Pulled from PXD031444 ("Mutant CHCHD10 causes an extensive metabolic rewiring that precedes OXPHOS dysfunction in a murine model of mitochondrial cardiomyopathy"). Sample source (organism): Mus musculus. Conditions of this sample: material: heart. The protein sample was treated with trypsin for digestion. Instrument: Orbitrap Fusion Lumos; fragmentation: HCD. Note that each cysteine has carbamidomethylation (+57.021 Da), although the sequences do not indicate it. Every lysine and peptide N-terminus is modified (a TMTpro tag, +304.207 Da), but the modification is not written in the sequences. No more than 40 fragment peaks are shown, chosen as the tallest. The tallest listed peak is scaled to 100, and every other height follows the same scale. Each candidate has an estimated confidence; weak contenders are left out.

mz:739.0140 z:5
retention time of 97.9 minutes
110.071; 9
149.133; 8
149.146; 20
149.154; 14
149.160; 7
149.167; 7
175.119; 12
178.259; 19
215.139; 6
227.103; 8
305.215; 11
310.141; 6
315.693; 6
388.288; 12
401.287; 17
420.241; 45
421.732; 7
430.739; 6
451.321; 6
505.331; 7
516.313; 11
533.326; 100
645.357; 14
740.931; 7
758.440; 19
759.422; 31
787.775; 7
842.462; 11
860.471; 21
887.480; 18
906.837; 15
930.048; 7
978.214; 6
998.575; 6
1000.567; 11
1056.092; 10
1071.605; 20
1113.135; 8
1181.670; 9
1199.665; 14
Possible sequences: {"DLPETLDELHLDHNKIQAIELEDLLR": "75%", "DLPETLNELHLDHNKIQAIELEDLLR picked at isotope +1": "25%"}
Another sequence also explains some of the peaks.
Measured neutral mass: 3690.034 Da
Matched peaks (first sequence): immonium H 110.071, y1 175.119, int(TL) 215.139, int(PE) 227.103, intact tag 305.215, y3 401.287, b1 420.241, a2 505.331, y4 516.313, b2 533.326, y5 645.357, y6 758.440, b4 759.422, y17+++ 787.775, b5-H2O 842.462, b5 860.471, y7 887.480, y20+++ 906.837, y13++ 930.048, y22+++ 978.214, y14++ 998.575, y8 1000.567, y15++ 1056.092, y9 1071.605, y10 1199.665